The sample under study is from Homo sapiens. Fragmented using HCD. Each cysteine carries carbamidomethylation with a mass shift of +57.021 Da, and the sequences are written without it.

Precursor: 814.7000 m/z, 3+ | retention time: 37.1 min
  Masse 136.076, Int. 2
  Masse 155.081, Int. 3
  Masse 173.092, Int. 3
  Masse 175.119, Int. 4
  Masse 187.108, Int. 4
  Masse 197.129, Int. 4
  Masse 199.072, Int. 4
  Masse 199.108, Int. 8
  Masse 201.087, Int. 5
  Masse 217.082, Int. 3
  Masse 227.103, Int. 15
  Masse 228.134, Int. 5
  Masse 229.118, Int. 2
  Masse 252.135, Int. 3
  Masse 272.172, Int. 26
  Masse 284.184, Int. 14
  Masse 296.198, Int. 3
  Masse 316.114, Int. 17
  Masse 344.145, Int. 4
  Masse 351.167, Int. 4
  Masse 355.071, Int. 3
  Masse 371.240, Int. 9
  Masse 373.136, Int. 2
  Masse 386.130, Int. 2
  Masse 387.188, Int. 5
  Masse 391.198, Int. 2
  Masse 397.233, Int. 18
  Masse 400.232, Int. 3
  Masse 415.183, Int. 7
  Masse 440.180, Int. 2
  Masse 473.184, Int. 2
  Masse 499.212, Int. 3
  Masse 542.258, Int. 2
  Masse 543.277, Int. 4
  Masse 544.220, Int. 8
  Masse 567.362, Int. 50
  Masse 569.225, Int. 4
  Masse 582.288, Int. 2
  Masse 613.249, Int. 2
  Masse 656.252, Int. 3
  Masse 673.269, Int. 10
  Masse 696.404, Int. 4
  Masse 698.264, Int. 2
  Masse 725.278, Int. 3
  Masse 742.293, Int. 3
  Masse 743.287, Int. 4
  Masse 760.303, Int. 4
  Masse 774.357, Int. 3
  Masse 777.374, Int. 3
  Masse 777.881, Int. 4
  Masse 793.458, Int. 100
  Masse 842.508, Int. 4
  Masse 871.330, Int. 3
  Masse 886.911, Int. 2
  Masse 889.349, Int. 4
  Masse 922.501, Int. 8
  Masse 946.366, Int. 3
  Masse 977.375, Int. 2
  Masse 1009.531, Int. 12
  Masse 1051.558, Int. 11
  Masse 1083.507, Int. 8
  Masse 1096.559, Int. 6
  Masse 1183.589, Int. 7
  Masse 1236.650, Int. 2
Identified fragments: 155.081 -> internal-GP, 173.092 -> a2+, 175.119 -> y1+, 197.129 -> internal-PV, 199.072 -> internal-ES-H2O, 199.108 -> internal-EP-CO, 201.087 -> b2+, 217.082 -> internal-ES, 227.103 -> internal-EP, 229.118 -> internal-VE, 272.172 -> y2+, 284.184 -> y5++, 296.198 -> internal-PVV, 316.114 -> b3+, 344.145 -> internal-EDV, 371.240 -> y3+, 387.188 -> a4+, 397.233 -> y7++, 415.183 -> b4+, 544.220 -> b5+, 567.362 -> y5+, 673.269 -> b6+, 696.404 -> y6+, 742.293 -> b7-H2O+, 760.303 -> b7+, 777.374 -> y15++, 777.881 -> y15++ isotope, 793.458 -> y7+, 871.330 -> b8-H2O+, 889.349 -> b8+, 922.501 -> y8+, 946.366 -> b9+, 1009.531 -> y9+, 1096.559 -> y10+, 1183.589 -> y11+
Assignment: AEDVEESEGPSESSSEPEPVVPR - almost certain
Calculated mass: 2441.0718 Da
Explained intensity: 81%
Protein: General transcription factor 3C polypeptide 2 (GTF3C2, Q8WUA4)
Residues: 254-276
Observed mass: 2441.078 Da